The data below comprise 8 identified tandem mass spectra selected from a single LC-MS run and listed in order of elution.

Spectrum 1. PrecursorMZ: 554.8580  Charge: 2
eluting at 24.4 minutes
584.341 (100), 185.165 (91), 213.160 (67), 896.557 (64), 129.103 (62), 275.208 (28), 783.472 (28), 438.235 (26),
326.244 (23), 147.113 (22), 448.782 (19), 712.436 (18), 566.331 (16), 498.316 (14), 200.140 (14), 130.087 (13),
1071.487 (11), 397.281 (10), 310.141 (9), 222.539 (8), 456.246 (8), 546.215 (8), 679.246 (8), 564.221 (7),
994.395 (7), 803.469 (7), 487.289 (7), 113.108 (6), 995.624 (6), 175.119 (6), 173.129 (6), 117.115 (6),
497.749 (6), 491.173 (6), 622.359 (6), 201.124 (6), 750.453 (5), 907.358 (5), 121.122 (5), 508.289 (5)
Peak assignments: 147.113 y1 +K; 275.208 y2 +K; 487.289 y4 +PD; 584.341 y5 +P; 712.436 y6 +K; 783.472 y7 +A; 896.557 y8 +L; 448.782 y8^2; 995.624 y9 +V; 498.316 y9^2; 213.160 b2 +IV; 326.244 b3 +L; 397.281 b4 +A; 129.103 y1-H2O; 130.087 y1-NH3; 566.331 y5-H2O; 185.165 a2; 200.140 internal-AK; 310.141 internal-PPD; 438.235 internal-KPPD
Putative IDs:
#1 IVLAKPPDKK, probability 0.99
Modified residues: none; Species: Homo sapiens

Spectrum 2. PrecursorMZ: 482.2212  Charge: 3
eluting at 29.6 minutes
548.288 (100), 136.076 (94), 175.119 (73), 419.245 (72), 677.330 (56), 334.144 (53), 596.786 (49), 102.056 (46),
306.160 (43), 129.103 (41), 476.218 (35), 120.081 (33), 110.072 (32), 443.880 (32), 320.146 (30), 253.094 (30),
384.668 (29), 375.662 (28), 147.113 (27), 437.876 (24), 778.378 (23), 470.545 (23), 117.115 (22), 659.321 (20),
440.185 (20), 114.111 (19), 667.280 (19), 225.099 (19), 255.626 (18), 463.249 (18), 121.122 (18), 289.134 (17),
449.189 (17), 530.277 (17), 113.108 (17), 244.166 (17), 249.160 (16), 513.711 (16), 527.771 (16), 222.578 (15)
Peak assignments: 175.119 y1 +R; 306.160 y2 +M; 419.245 y3 +L; 548.288 y4 +E; 677.330 y5 +E; 778.378 y6 +T; 596.786 y9^2 +REE; 443.880 y10^3 +H; 253.094 b2 +DH; 667.280 b5 +REE; 334.144 b5^2; 384.668 b6^2 +T; 449.189 b7^2 +E; 513.711 b8^2 +E; 289.134 y2-NH3; 530.277 y4-H2O; 659.321 y5-H2O; 375.662 b6-H2O^2; 440.185 b7-H2O^2; 225.099 a2; 476.218 precursor-H2O^3; 102.056 Imm-E; 110.072 Imm-H
Putative IDs:
#1 DHREETEELMR, probability 0.99
Modified residues: none; Species: Homo sapiens

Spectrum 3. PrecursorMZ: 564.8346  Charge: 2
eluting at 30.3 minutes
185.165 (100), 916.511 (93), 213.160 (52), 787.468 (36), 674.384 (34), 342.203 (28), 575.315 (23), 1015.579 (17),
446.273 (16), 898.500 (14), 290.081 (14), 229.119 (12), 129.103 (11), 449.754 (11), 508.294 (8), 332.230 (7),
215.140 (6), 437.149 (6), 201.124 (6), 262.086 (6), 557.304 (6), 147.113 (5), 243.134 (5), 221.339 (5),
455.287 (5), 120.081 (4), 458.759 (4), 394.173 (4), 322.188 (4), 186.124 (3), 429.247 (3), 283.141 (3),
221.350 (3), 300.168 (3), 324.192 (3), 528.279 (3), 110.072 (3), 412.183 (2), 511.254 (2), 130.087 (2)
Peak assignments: 147.113 y1 +K; 332.230 y3 +GK; 446.273 y4 +N; 575.315 y5 +E; 674.384 y6 +V; 787.468 y7 +L; 916.511 y8 +E; 458.759 y8^2; 1015.579 y9 +V; 508.294 y9^2; 213.160 b2 +IV; 342.203 b3 +E; 455.287 b4 +L; 129.103 y1-H2O; 130.087 y1-NH3; 429.247 y4-NH3; 557.304 y5-H2O; 898.500 y8-H2O; 449.754 y8-H2O^2; 324.192 b3-H2O; 185.165 a2; 186.124 internal-GK; 201.124 internal-VE-CO; 215.140 internal-EL-CO; 229.119 internal-VE; 243.134 internal-EL; 300.168 internal-NGK
Putative IDs:
#1 IVELVENGKK, probability 0.99
Modified residues: none; Species: Homo sapiens

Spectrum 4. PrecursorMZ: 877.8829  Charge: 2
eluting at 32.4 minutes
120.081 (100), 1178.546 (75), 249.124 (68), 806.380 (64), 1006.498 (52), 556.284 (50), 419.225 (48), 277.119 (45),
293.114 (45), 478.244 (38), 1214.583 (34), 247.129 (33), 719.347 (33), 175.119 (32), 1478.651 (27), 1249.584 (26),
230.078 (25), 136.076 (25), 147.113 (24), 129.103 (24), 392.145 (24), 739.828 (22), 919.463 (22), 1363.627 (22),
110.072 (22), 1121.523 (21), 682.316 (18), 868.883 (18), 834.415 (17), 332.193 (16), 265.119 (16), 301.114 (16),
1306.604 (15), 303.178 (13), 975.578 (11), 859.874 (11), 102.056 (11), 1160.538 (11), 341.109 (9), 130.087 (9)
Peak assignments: 147.113 y1 +K; 332.193 y3 +GQ; 419.225 y4 +S; 556.284 y5 +H; 719.347 y6 +Y; 806.380 y7 +S; 919.463 y8 +L; 1006.498 y9 +S; 1121.523 y10 +D; 1178.546 y11 +G; 1249.584 y12 +A; 1306.604 y13 +G; 1363.627 y14 +G; 682.316 y14^2; 1478.651 y15 +D; 739.828 y15^2; 277.119 b2 +FE; 392.145 b3 +D; 129.103 y1-H2O; 130.087 y1-NH3; 1160.538 y11-H2O; 249.124 a2; 868.883 precursor-H2O^2; 230.078 internal-DGG; 301.114 internal-DGGA; 102.056 Imm-E; 110.072 Imm-H; 120.081 Imm-F; 136.076 Imm-Y
Putative IDs:
#1 FEDGGAGDSLSYHSGQK, probability 0.99
Modified residues: none; Species: Homo sapiens

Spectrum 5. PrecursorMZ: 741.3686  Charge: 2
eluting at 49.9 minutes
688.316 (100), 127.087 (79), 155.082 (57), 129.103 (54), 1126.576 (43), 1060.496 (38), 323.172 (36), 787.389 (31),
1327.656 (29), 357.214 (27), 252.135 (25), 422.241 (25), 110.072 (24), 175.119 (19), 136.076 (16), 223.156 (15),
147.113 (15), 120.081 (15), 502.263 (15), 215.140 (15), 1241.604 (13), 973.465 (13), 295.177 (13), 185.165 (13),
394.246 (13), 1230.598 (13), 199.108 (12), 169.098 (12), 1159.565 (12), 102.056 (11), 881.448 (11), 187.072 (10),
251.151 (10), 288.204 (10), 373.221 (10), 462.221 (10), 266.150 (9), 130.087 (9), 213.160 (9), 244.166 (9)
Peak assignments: 147.113 y1 +K; 462.221 y4 +EGE; 688.316 y6 +PE; 787.389 y7 +V; 973.465 y8 +W; 1060.496 y9 +S; 1159.565 y10 +V; 1230.598 y11 +A; 1327.656 y12 +P; 155.082 b2 +GP; 252.135 b3 +P; 323.172 b4 +A; 422.241 b5 +V; 129.103 y1-H2O; 130.087 y1-NH3; 127.087 a2; 295.177 a4; 394.246 a5; 169.098 internal-PA; 187.072 internal-EG; 266.150 internal-PPA; 102.056 Imm-E
Putative IDs:
#1 GPPAVSWVPEEGEK, probability 0.99
Modified residues: none; Species: Homo sapiens
Looks chimeric with: KLDPLEGLDEPTR (2+, m/z 741.89): 175.119 y1; 357.214 b3; 373.221 y3; 502.263 y4; 1126.576 y10; 1241.604 y11

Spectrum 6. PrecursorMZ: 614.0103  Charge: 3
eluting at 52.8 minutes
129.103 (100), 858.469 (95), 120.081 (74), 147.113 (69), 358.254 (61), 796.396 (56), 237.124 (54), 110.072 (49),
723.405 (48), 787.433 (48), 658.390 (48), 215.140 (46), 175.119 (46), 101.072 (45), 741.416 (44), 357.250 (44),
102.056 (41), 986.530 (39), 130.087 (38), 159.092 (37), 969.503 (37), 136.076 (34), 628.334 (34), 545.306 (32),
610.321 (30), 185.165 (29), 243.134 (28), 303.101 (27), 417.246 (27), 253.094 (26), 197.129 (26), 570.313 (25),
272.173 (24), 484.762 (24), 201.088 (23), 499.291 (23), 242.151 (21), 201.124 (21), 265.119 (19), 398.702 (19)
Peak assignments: 147.113 y1 +K; 417.246 y4 +NGV; 545.306 y5 +Q; 658.390 y6 +I; 787.433 y7 +E; 858.469 y8 +A; 986.530 y9 +Q; 243.134 b2 +EL; 499.291 b4 +KQ; 628.334 b5 +E; 741.416 b6 +L; 129.103 y1-H2O; 130.087 y1-NH3; 969.503 y9-NH3; 484.762 y9-H2O^2; 610.321 b5-H2O; 723.405 b6-H2O; 102.056 a1; 215.140 a2; 201.088 internal-AE; 242.151 internal-IQ; 101.072 Imm-Q
Putative IDs:
#1 ELKQELIQAEIQNGVK, probability 0.99
Modified residues: none; Species: Homo sapiens

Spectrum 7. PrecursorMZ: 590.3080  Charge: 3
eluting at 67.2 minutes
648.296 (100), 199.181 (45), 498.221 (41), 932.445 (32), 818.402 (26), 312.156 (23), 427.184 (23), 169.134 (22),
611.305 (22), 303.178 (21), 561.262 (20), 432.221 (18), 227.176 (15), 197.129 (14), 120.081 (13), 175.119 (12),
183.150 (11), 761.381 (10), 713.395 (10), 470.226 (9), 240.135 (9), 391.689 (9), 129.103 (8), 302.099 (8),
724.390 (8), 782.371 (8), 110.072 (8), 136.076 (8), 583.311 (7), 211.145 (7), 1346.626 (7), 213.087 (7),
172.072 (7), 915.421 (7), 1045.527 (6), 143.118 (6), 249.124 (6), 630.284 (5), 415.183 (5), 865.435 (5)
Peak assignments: 175.119 y1 +R; 303.178 y2 +Q; 432.221 y3 +E; 561.262 y4 +E; 648.296 y5 +S; 761.381 y6 +L; 818.402 y7 +G; 932.445 y8 +N; 1045.527 y9 +I; 1346.626 y12 +DDA; 227.176 b2 +LL; 724.390 b7; 630.284 y5-H2O; 915.421 y8-NH3; 199.181 a2; 169.134 internal-PV-CO; 172.072 internal-NG; 183.150 internal-LP-CO; 197.129 internal-PV; 211.145 internal-LP; 302.099 internal-DDA; 312.156 internal-PVD; 415.183 internal-DDAI; 427.184 internal-PVDD; 498.221 internal-PVDDA; 611.305 internal-PVDDAI
Putative IDs:
#1 LLPVDDAINGLSEEQR, probability 0.99
Modified residues: none; Species: Homo sapiens

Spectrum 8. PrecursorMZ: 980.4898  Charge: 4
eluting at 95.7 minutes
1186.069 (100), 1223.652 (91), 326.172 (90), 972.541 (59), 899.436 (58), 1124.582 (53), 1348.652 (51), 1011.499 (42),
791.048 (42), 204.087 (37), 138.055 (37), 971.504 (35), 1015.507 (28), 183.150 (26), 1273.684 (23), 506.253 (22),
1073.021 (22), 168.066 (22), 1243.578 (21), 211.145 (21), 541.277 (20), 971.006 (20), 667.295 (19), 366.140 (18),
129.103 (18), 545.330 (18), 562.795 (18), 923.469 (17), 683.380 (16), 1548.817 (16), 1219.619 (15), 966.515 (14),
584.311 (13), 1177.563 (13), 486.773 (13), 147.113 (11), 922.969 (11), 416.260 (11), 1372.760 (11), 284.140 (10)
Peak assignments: 147.113 y1 +K; 545.330 y5; 972.541 y9; 486.773 y9^2; 922.969 y18^2; 1015.507 y20^2 +GQ; 1073.021 y21^2 +N(deam); 1186.069 y23^2 +PE; 791.048 y23^3; 1243.578 y24^2 +D; 1348.652 y26^2 +PL; 899.436 y26^3; 541.277 b4; 1011.499 b8; 506.253 b8^2; 1124.582 b9 +L; 562.795 b9^2; 1223.652 b10 +V; 1548.817 b13 +PLD; 129.103 y1-H2O; 1177.563 y23-NH3^2; 183.150 internal-PL-CO; 211.145 internal-PL; 284.140 internal-PW; 326.172 internal-PLD; 584.311 internal-PLMEL; 667.295 internal-PLDPEN(deam); 683.380 internal-PLMELV; 923.469 y18^2 13C
Putative IDs:
#1 KEPWPLMELVPLDPEN(deam)GQTSGEEAGLQPSKDEGVLK, probability 0.90
Modified residues: deamidation on N16; Species: Homo sapiens

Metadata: The sample originates from Homo sapiens. Fragmentation method: HCD.